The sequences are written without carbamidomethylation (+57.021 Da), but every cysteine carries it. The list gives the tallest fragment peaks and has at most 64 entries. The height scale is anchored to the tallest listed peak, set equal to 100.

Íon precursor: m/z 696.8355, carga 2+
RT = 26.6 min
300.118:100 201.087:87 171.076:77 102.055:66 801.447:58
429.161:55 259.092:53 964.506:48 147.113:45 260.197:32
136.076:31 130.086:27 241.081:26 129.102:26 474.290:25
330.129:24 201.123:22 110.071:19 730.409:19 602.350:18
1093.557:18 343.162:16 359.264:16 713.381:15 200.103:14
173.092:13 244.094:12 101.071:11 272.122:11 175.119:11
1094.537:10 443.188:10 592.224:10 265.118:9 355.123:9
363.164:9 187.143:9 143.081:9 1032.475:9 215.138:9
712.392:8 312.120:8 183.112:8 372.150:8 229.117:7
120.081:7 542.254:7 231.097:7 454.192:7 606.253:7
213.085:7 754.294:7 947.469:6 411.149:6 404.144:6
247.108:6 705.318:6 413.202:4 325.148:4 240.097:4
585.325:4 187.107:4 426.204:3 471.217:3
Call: [+42.0106]-GAEEYAQQDVLK 99%
PTMs: acetylation on the N-terminus; Elemental formula: C60H93N15O23; Calculated monoisotopic mass: 1391.6569 Da; Precursor error: -0.3 ppm; Bond coverage: 10 of 11; Protein: 2',3'-cyclic-nucleotide 3'-phosphodiesterase (CNP, P09543); Protein positions: 264-275; Organism: Homo sapiens; Measured neutral mass: 1391.656 Da
Peak identities:
101.071  imm Q
102.055  imm E
129.102  y1-H2O
130.086  y1-NH3
136.076  imm Y
143.081  a2
147.113  y1
171.076  b2
173.092  internal AE-CO
200.103  internal AQ
201.087  internal AE
231.097  internal EE-CO
241.081  internal EE-H2O
244.094  internal QD
259.092  internal EE
260.197  y2
272.122  a3
300.118  b3
312.120  internal AEE-H2O
330.129  internal AEE
343.162  internal QDV
359.264  y3
363.164  internal YAQ
372.150  internal QQD
411.149  b4-H2O
429.161  b4
443.188  internal AQQD
471.217  internal QQDV
474.290  y4
585.325  y5-NH3
592.224  b5
602.350  y5
712.392  y6-H2O
713.381  y6-NH3
730.409  y6
801.447  y7
964.506  y8
1093.557  y9

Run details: The sample was obtained from Homo sapiens. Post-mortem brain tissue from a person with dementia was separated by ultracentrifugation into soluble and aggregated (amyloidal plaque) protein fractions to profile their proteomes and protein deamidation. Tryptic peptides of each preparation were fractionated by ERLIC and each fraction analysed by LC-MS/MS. Experimental condition: run type: fraction series; material: post-mortem brain tissue; clinical group: dementia; fraction: ERLIC fraction 14. Fragmentation technique: HCD.